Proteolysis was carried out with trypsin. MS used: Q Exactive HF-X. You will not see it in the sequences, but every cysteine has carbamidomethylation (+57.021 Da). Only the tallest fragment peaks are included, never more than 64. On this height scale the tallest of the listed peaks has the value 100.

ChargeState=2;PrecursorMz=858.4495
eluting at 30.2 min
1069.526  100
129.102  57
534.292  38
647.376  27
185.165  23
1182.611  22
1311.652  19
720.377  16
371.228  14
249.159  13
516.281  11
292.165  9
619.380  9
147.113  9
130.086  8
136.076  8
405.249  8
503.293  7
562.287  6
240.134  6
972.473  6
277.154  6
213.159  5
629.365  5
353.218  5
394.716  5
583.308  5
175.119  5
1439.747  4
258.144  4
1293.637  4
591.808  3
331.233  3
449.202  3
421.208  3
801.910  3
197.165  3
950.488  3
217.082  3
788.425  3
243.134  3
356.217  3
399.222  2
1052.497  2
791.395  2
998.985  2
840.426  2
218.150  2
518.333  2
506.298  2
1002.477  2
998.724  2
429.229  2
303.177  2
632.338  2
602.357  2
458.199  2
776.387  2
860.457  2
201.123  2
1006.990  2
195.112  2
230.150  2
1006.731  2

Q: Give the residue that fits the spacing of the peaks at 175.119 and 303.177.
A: Observed 128.058, residue mass 128.059, matched to glutamine (Q).

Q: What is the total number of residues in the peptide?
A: 14 residues long.

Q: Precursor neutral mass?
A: First m/z − 1.00728, then × 2: 1714.884 Da.

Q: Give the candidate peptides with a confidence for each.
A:
  LYKELPDPQESIQR | 99%

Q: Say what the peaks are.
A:
- y1, 175.119
- y2, 303.177
- y4, 503.293
- y5, 632.338
- y7++, 429.229
- y8, 972.473
- y9, 1069.526
- y10, 1182.611
- y10++, 591.808
- y11, 1311.652
- y12, 1439.747
- y12++, 720.377
- y13++, 801.910
- b2, 277.154
- b3, 405.249
- b4, 534.292
- b5, 647.376
- y7-NH3, 840.426
- y9-NH3, 1052.497
- y11-H2O, 1293.637
- b4-H2O, 516.281
- b5-H2O, 629.365
- a2, 249.159
- a4, 506.298
- a5, 619.380
- internal SI, 201.123
- internal ES, 217.082
- internal KE-CO, 230.150
- internal KE-H2O, 240.134
- internal EL, 243.134
- internal KE, 258.144
- internal YK, 292.165
- internal KEL-H2O, 353.218
- internal KEL, 371.228
- internal YKE, 421.208
- immonium Y, 136.076

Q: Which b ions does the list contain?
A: b2, b3, b4 and b5.